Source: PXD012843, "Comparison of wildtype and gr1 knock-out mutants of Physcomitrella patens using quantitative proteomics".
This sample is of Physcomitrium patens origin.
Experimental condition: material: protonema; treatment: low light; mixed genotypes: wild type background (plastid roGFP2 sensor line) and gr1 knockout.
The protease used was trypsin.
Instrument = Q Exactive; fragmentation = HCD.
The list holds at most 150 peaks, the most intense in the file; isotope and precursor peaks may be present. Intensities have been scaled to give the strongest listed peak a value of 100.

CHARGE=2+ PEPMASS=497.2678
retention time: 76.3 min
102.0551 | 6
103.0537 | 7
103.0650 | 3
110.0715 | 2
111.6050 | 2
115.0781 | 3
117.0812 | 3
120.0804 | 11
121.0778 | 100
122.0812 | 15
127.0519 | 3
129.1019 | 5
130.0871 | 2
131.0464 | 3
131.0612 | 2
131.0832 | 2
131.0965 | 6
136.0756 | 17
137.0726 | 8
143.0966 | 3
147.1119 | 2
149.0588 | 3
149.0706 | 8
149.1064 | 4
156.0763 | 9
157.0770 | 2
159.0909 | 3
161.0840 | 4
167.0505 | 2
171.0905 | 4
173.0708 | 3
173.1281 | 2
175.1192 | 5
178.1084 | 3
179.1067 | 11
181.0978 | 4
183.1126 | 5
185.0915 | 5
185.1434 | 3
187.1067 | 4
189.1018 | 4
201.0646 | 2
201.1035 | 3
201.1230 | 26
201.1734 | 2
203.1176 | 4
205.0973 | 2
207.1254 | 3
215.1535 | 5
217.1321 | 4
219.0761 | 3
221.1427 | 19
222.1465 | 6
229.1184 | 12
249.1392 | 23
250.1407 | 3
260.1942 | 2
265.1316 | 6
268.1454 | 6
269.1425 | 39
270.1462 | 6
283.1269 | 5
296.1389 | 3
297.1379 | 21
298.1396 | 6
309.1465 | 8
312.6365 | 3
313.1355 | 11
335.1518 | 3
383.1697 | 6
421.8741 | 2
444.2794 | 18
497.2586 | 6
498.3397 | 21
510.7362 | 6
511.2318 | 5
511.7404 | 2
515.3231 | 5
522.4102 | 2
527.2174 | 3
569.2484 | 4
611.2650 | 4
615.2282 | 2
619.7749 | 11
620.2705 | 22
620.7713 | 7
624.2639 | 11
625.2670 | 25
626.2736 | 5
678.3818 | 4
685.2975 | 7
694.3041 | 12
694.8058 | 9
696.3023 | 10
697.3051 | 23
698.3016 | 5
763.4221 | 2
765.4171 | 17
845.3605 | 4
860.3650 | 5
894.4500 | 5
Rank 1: VESYAPSLK, 0.99
Monoisotopic mass: 992.5179 Da
Mass error: +3.2 ppm
Explained intensity: 15%
Bond coverage: 7 of 8
Organism: Physcomitrium patens
Neutral mass: 992.521 Da
Residues whose order the peaks leave open: P6-S7
Fragment annotation: 147.1119 is y(1)+ | 260.1942 is y(2)+ | 444.2794 is y(4)+ | 515.3231 is y(5)+ | 678.3818 is y(6)+ | 765.4171 is y(7)+ | 894.4500 is y(8)+ | 229.1184 is b(2)+ | 129.1019 is y(1)-H2O+ | 130.0871 is y(1)-NH3+ | 201.1230 is a(2)+ | 102.0551 is Imm-E | 136.0756 is Imm-Y